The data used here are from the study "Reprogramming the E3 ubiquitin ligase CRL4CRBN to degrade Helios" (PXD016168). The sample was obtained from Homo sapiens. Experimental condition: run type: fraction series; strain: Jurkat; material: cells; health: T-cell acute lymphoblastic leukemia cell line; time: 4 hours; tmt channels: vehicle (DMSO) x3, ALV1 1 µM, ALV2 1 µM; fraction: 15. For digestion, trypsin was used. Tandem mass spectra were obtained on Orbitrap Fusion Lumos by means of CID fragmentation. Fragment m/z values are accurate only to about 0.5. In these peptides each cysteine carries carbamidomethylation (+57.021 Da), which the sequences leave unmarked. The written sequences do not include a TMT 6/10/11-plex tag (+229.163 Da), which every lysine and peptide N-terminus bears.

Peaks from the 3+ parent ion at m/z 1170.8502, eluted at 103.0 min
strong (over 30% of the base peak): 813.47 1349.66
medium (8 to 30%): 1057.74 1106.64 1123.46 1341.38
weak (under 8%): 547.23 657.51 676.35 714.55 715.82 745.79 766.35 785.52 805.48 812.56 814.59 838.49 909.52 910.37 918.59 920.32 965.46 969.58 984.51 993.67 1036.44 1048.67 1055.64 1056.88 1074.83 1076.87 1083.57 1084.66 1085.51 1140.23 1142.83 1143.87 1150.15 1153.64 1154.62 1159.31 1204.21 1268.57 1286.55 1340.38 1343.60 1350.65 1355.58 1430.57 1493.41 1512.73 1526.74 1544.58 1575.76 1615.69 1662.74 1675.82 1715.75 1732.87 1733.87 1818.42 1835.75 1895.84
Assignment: AGLGEGVPPGNYGNYGYANSGYSACEEENER [high, 99%]
Elemental formula: C146[13C]4H217N40[15N]O55S; Calculated monoisotopic mass: 3509.5269 Da; Mass error: +0.5 ppm; Observed mass: 3509.529 Da
Identified fragments: 805.48 (y_6), 965.46 (y_7), 1036.44 (y_8), 1123.46 (y_9), 1286.55 (y_10), 1343.60 (y_11), 1430.57 (y_12), 1544.58 (y_13), 1615.69 (y_14), 1835.75 (y_16), 918.59 (y_16²⁺), 1056.88 (y_18²⁺), 1349.66 (y_24²⁺), 657.51 (b_5), 714.55 (b_6), 813.47 (b_7), 1512.73 (b_14), 1675.82 (b_15), 838.49 (b_15²⁺), 1732.87 (b_16), 1895.84 (b_17), 1084.66 (b_20²⁺), 1268.57 (y_10-H2O), 1341.38 (y_24-NH3²⁺), 785.52 (a_7), 814.59 (b_7 iso1), 1733.87 (b_16 iso1)